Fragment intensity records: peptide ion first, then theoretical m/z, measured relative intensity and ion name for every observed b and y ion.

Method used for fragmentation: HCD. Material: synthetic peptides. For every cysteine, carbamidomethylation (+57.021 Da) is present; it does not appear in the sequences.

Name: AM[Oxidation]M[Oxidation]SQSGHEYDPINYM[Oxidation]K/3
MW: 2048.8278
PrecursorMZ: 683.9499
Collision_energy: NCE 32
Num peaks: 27
147.113 24 y_1
219.080 79 b_2
294.148 34 y_2
366.115 12 b_3
391.199 16 y_6^2
431.663 6 b_8^2
453.147 3 b_4
457.212 24 y_3
496.184 9 b_9^2
571.254 50 y_4
581.206 3 b_5
635.229 8 b_11^2
663.295 35 y_10^2
684.339 39 y_5
691.806 5 y_11^2
725.259 2 b_7
735.322 15 y_12^2
740.298 2 b_13^2
781.391 100 y_6
797.319 5 b_14^2
842.867 32 y_14^2
896.418 20 y_7
916.385 29 y_15^2
1059.482 20 y_8
1188.524 13 y_9
1269.451 7 b_11
1325.583 4 y_10

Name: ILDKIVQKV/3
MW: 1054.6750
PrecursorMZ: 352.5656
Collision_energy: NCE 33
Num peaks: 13
118.086 30 y_1
227.175 5 b_2
246.181 100 y_2
357.747 15 y_6^2
374.240 35 y_3
415.261 11 y_7^2
470.297 44 b_4
471.803 5 y_8^2
473.308 40 y_4
583.381 2 b_5
586.392 25 y_5
714.487 10 y_6
829.514 8 y_7

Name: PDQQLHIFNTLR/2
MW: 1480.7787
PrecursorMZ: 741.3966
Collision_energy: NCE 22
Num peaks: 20
175.119 16 y_1
213.087 2 b_2
288.203 2 y_2
341.146 17 b_3
389.251 7 y_3
469.204 22 b_4
503.294 13 y_4
571.327 2 y_9^2
582.288 41 b_5
635.357 100 y_10^2
650.362 52 y_5
692.870 25 y_11^2
719.347 43 b_6
763.446 37 y_6
832.431 34 b_7
900.505 82 y_7
1013.589 29 y_8
1093.542 2 b_9
1141.648 11 y_9
1307.674 8 b_11